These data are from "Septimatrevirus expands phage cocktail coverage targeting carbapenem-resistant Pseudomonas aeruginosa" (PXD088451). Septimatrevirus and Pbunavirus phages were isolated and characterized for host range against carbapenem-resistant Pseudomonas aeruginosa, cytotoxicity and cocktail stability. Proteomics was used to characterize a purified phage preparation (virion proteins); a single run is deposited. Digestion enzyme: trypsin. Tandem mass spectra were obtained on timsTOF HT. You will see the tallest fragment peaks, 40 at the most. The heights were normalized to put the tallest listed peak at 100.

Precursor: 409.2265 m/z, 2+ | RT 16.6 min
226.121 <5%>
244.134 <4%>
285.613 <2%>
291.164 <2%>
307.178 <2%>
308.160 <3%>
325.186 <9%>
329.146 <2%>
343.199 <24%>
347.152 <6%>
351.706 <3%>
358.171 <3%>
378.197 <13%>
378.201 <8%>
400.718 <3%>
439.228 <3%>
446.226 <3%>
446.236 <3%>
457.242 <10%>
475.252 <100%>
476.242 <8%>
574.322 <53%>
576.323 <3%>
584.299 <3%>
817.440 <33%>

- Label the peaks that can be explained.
  - y3, 291.164
- y4, 378.197
- y5, 475.252
- y6, 574.322
- y7²⁺, 351.706
- b3, 343.199
- b6, 584.299
- y5-H2O, 457.242
- b2-H2O, 226.121
- b3-H2O, 325.186
- precursor-NH3²⁺, 400.718
- precursor, 817.440
- internal-PSGS, 329.146

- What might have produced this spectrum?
  DKVPSGSK
Confidence in the match: 0.99